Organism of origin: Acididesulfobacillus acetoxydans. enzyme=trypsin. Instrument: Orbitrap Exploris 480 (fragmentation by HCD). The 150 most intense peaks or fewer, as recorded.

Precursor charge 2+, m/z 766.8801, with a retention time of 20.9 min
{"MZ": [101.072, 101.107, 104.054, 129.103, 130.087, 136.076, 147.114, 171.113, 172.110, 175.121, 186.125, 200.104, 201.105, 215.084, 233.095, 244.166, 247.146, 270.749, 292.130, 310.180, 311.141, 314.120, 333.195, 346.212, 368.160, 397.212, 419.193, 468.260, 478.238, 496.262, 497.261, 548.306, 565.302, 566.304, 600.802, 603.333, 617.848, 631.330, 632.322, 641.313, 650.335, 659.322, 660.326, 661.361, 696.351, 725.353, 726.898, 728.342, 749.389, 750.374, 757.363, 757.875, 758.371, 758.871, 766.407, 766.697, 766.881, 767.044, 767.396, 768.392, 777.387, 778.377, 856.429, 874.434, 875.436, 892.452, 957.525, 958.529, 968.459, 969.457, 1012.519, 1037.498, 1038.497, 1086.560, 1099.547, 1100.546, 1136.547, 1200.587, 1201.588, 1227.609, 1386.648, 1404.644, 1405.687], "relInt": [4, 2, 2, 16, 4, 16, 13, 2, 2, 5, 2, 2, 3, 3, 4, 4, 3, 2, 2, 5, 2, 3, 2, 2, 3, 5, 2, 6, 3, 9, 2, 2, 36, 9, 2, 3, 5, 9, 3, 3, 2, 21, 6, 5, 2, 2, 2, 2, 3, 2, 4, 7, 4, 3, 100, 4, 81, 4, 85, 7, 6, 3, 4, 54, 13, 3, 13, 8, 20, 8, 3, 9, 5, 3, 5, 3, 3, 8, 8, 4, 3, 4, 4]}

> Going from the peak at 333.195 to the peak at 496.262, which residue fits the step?
The match is tyrosine (Y): gap 163.067, residue mass 163.063.

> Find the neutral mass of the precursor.
1531.746 Da, calculated as (m/z − 1.00728) × 2.

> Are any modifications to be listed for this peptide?
No reportable modification.

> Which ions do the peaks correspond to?
147.114 [y1], 310.180 [y2], 397.212 [y3], 565.302 [y5], 777.387 [y7], 874.434 [y8], 1037.498 [y9], 1404.644 [y12], 186.125 [b2], 333.195 [b3], 496.262 [b4], 659.322 [b5], 968.459 [b8], 1136.547 [b10], 1386.648 [b12], 129.103 [y1-H2O], 130.087 [y1-NH3], 856.429 [y8-H2O], 641.313 [b5-H2O], 101.107 [a1], 631.330 [a5], 757.875 [parent-H2O^2], 766.881 [parent^2], 311.141 [int. FY], 368.160 [int. GFY], 419.193 [int. PASY], 136.076 [Imm-Y], 497.261 [b4 13C], 566.304 [y5 13C], 660.326 [b5 13C], 758.371 [parent-H2O^2 13C], 758.871 [parent-H2O^2 13C2], 875.436 [y8 13C], 969.457 [b8 13C], 1038.497 [y9 13C]

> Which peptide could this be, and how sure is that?
KGFYYPPDPASYK (99%)